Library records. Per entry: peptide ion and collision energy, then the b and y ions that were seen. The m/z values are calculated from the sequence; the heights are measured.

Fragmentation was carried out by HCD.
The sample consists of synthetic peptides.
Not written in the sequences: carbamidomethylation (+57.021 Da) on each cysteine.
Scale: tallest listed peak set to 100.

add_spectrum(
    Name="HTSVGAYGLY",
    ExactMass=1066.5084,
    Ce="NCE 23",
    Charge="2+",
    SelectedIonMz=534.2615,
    peak_list=[(182.08,66,"y1"),(295.17,11,"y2"),(326.15,2,"b3"),(352.19,4,"y3"),(358.67,9,"b7^2"),(387.18,40,"b8^2"),(425.21,4,"b4"),(443.72,9,"b9^2"),(482.24,1,"b5"),(515.25,5,"y4"),(553.27,15,"b6"),(643.31,1,"y6"),(716.34,15,"b7"),(773.36,100,"b8"),(886.44,69,"b9")]
)

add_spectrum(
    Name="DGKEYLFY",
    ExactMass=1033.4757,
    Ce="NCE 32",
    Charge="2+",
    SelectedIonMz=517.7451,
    peak_list=[(182.08,100,"y1"),(301.15,8,"b3"),(329.15,31,"y2"),(430.19,15,"b4"),(593.26,25,"b5"),(706.34,52,"b6"),(853.41,14,"b7")]
)

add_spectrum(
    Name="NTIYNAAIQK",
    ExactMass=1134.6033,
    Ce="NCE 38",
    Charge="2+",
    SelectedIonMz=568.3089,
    peak_list=[(147.11,24,"y1"),(216.10,100,"b2"),(275.17,64,"y2"),(329.18,19,"b3"),(388.26,52,"y3"),(459.29,33,"y4"),(492.25,1,"b4"),(530.33,31,"y5"),(644.37,38,"y6"),(807.44,61,"y7"),(920.52,15,"y8"),(1021.57,1,"y9")]
)

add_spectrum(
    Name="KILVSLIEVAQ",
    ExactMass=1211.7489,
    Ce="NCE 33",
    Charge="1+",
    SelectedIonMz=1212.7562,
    peak_list=[(147.08,11,"y1"),(218.11,10,"y2"),(242.19,7,"b2"),(317.18,4,"y3"),(355.27,18,"b3"),(446.22,3,"y4"),(454.34,38,"b4"),(541.37,26,"b5"),(559.31,2,"y5"),(654.45,86,"b6"),(767.54,73,"b7"),(896.58,100,"b8"),(995.65,71,"b9"),(1066.69,33,"b10")]
)

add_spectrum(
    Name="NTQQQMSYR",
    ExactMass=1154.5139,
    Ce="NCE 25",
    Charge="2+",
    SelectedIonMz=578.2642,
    peak_list=[(175.12,11,"y1"),(216.10,37,"b2"),(338.18,18,"y2"),(342.66,1,"y5^2"),(344.16,15,"b3"),(406.69,3,"y6^2"),(425.21,49,"y3"),(470.72,37,"y7^2"),(472.22,14,"b4"),(521.24,37,"y8^2"),(556.25,49,"y4"),(600.27,10,"b5"),(684.31,59,"y5"),(731.31,6,"b6"),(812.37,100,"y6"),(818.35,3,"b7"),(940.43,70,"y7"),(1041.48,3,"y8")]
)

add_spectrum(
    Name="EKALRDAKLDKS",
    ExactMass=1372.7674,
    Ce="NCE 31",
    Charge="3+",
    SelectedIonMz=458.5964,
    peak_list=[(106.05,20,"y1"),(234.14,21,"y2"),(258.14,2,"b2"),(295.68,6,"y5^2"),(331.20,64,"y6^2"),(349.17,7,"y3"),(462.26,23,"y4"),(466.76,6,"y8^2"),(523.30,17,"y9^2"),(558.82,100,"y10^2"),(570.82,16,"b10^2"),(590.35,2,"y5"),(622.87,13,"y11^2"),(634.87,19,"b11^2"),(661.39,3,"y6"),(713.39,14,"b6")]
)

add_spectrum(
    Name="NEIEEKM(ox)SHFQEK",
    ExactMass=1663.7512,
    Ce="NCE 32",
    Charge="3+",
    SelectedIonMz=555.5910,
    peak_list=[(147.11,25,"y1"),(244.09,70,"b2"),(276.16,13,"y2"),(344.67,5,"y5^2"),(357.18,19,"b3"),(372.18,7,"b6^2"),(388.19,8,"y6^2"),(404.21,14,"y3"),(461.71,6,"y7^2"),(525.76,23,"y8^2"),(551.28,32,"y4"),(590.28,42,"y9^2"),(654.80,62,"y10^2"),(688.34,8,"y5"),(711.34,100,"y11^2"),(775.37,26,"y6"),(775.86,14,"y12^2"),(922.41,16,"y7")]
)

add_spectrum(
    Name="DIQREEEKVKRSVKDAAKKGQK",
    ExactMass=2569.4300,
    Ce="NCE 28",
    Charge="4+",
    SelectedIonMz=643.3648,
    peak_list=[(365.73,100,"y7^2"),(600.70,50,"y16^3"),(614.33,100,"b15^3"),(638.01,50,"b16^3"),(808.78,100,"b21^3"),(921.00,100,"b15^2")]
)

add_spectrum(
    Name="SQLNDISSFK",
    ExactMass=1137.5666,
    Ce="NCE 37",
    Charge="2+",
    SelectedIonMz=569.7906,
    peak_list=[(147.11,18,"y1"),(216.10,100,"b2"),(294.18,24,"y2"),(329.18,5,"b3"),(381.21,31,"y3"),(468.25,58,"y4"),(581.33,27,"y5"),(696.36,18,"y6"),(810.40,32,"y7"),(923.48,36,"y8")]
)

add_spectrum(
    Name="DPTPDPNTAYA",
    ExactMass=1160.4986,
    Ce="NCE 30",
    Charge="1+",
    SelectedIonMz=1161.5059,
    peak_list=[(213.09,20,"b2"),(253.12,11,"y2"),(314.13,46,"b3"),(411.19,13,"b4"),(526.21,30,"b5"),(636.30,100,"y6"),(737.31,11,"b7"),(838.36,9,"b8"),(848.38,59,"y8"),(909.39,25,"b9"),(949.43,9,"y9"),(1072.46,12,"b10")]
)

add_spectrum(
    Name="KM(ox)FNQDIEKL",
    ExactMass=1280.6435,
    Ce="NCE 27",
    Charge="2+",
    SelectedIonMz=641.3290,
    peak_list=[(132.10,4,"y1"),(260.20,88,"y2"),(276.14,12,"b2"),(389.24,26,"y3"),(390.67,10,"b6^2"),(423.21,6,"b3"),(502.32,22,"y4"),(511.73,2,"b8^2"),(537.25,4,"b4"),(575.78,10,"b9^2"),(577.28,4,"y9^2"),(617.35,8,"y5"),(665.31,8,"b5"),(745.41,6,"y6"),(780.33,49,"b6"),(859.45,12,"y7"),(893.42,53,"b7"),(1006.52,39,"y8"),(1022.46,100,"b8"),(1150.56,4,"b9"),(1153.56,29,"y9")]
)